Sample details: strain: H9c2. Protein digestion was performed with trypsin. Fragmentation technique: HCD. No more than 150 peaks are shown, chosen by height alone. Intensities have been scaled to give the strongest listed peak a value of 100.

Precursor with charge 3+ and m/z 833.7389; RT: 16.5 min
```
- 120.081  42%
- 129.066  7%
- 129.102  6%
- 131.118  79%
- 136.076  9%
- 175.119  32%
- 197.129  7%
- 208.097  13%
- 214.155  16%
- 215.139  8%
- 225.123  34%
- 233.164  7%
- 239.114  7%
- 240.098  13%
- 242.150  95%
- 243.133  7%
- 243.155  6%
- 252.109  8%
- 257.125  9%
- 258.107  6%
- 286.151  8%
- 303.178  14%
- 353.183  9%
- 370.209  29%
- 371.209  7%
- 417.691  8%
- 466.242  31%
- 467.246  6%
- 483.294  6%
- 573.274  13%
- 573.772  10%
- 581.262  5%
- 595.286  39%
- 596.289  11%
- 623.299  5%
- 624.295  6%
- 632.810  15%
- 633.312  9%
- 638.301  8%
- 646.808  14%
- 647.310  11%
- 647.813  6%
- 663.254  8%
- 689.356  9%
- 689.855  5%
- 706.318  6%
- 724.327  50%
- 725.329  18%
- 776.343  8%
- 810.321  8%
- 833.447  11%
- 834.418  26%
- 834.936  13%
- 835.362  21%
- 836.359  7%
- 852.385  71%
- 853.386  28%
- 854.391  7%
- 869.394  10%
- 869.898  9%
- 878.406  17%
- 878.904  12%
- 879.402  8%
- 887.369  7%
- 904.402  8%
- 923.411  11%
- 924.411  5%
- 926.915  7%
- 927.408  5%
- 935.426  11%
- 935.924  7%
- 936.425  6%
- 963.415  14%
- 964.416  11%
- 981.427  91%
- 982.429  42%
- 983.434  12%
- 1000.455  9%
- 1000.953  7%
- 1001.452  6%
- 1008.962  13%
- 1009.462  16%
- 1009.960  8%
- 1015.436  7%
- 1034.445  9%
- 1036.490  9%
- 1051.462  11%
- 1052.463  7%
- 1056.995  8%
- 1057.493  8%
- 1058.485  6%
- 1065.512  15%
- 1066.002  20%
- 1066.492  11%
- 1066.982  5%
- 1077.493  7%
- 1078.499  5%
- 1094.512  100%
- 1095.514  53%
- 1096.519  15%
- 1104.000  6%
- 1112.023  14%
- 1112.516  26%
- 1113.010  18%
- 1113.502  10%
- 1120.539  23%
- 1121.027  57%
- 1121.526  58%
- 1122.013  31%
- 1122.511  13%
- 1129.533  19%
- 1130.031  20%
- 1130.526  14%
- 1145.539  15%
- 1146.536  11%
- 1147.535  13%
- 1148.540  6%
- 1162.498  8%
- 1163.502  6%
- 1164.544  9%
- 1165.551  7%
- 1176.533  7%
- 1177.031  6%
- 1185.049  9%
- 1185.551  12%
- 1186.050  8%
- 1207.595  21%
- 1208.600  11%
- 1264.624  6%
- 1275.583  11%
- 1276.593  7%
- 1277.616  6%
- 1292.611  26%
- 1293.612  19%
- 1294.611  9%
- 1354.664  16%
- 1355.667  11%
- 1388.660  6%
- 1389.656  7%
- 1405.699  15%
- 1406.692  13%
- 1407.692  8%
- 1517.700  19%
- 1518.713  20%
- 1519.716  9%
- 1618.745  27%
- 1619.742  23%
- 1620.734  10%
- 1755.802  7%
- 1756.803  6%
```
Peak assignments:
- 175.12: y1
- 303.18: y2
- 466.24: y3
- 595.29: y4
- 724.33: y5
- 852.39: y6
- 981.43: y7
- 1094.51: y8
- 1207.60: y9
- 1354.66: y10
- 1517.70: y11
- 1618.75: y12
- 1755.80: y13
- 878.41: y13^2
- 935.43: y14^2
- 1008.96: y15^2
- 1065.51: y16^2
- 1129.53: y17^2
- 242.15: b2
- 370.21: b3
- 483.29: b4
- 1145.54: b9
- 573.27: b9^2
- 1292.61: b10
- 646.81: b10^2
- 1405.70: b11
- 286.15: y2-NH3
- 706.32: y5-H2O
- 835.36: y6-NH3
- 417.69: y6-H2O^2
- 963.42: y7-H2O
- 1077.49: y8-NH3
- 869.39: y13-H2O^2
- 926.92: y14-NH3^2
- 1000.46: y15-NH3^2
- 1057.00: y16-NH3^2
- 1121.03: y17-NH3^2
- 1185.05: y18-NH3^2
- 225.12: b2-NH3
- 353.18: b3-NH3
- 1275.58: b10-NH3
- 638.30: b10-NH3^2
- 1388.66: b11-NH3
- 214.16: a2
- 1264.62: a10
- 215.14: int LE-CO
- 239.11: int HT
- 240.10: int EQ-H2O
- 243.13: int LE
- 252.11: int NH
- 257.13: int QQ
- 258.11: int EQ
- 120.08: F immonium
- 136.08: Y immonium
- 243.16: b2 isotope
- 371.21: b3 isotope
- 467.25: y3 isotope
- 573.77: b9^2 isotope
- 596.29: y4 isotope
- 647.31: b10^2 isotope
- 647.81: b10^2 2nd isotope
- 725.33: y5 isotope
- 836.36: y6-NH3 isotope
- 853.39: y6 isotope
- 854.39: y6 2nd isotope
- 869.90: y13-H2O^2 isotope
- 878.90: y13^2 isotope
- 879.40: y13^2 2nd isotope
- 935.92: y14^2 isotope
- 936.43: y14^2 2nd isotope
- 964.42: y7-H2O isotope
- 982.43: y7 isotope
- 983.43: y7 2nd isotope
- 1000.95: y15-NH3^2 isotope
- 1001.45: y15-NH3^2 2nd isotope
- 1009.46: y15^2 isotope
- 1009.96: y15^2 2nd isotope
- 1057.49: y16-NH3^2 isotope
- 1078.50: y8-NH3 isotope
- 1095.51: y8 isotope
- 1096.52: y8 2nd isotope
- 1121.53: y17-NH3^2 isotope
- 1130.03: y17^2 isotope
- 1130.53: y17^2 2nd isotope
- 1146.54: b9 isotope
- 1147.54: b9 2nd isotope
- 1148.54: b9 3rd isotope
- 1185.55: y18-NH3^2 isotope
- 1186.05: y18-NH3^2 2nd isotope
- 1208.60: y9 isotope
- 1276.59: b10-NH3 isotope
- 1293.61: b10 isotope
- 1294.61: b10 2nd isotope
- 1355.67: y10 isotope
- 1389.66: b11-NH3 isotope
- 1406.69: b11 isotope
- 1407.69: b11 2nd isotope
- 1518.71: y11 isotope
- 1519.72: y11 2nd isotope
- 1619.74: y12 isotope
- 1620.73: y12 2nd isotope
- 1756.80: y13 isotope
Call: LQQLFNHTM[Dioxidation]FILEQEEYQR [90%]
Modified residues: dioxidation on M9
Molecular formula: C111H167N29O35S
Calculated monoisotopic mass: 2498.1900 Da
Mass error: +1.9 ppm
Cleavages seen: 17 of 18
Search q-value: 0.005
Observed mass: 2498.195 Da